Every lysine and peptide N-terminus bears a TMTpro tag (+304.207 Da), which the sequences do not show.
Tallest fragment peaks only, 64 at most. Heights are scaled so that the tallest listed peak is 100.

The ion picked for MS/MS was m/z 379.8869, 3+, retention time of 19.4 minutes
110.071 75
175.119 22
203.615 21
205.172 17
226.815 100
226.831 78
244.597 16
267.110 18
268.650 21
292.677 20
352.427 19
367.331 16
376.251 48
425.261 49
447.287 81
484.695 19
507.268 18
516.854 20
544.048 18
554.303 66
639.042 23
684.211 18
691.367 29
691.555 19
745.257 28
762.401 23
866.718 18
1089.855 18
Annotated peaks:
immonium H 110.071
y1 175.119
int. HE 267.110
y4-H2O(2+) 268.650
b3(2+) 292.677
b1 376.251
y3 425.261
b2 447.287
y4 554.303
y5 691.367
y6 762.401
Candidate: AAHEHIR
Probability: 0.98
Could also be: -
Modified residues: only the fixed ones; Chemical formula: C43[13C]7H81N15[15N]2O13; Calculated monoisotopic mass: 1136.6375 Da; Share of listed intensity explained: 49%; Precursor neutral mass: 1136.639 Da; Stretches of unproven order: H5-I6

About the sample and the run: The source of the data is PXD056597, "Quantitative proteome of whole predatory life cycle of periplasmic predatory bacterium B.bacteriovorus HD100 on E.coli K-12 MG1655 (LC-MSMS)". Species sampled: Bdellovibrio bacteriovorus HD100. Experimental condition: strain: HD100 and K-12 MG1655; material: cell pellet; genotype: wild type; medium: Ca/HEPES buffer. The sample was digested using trypsin. What were the spectra measured on? Orbitrap Fusion Lumos.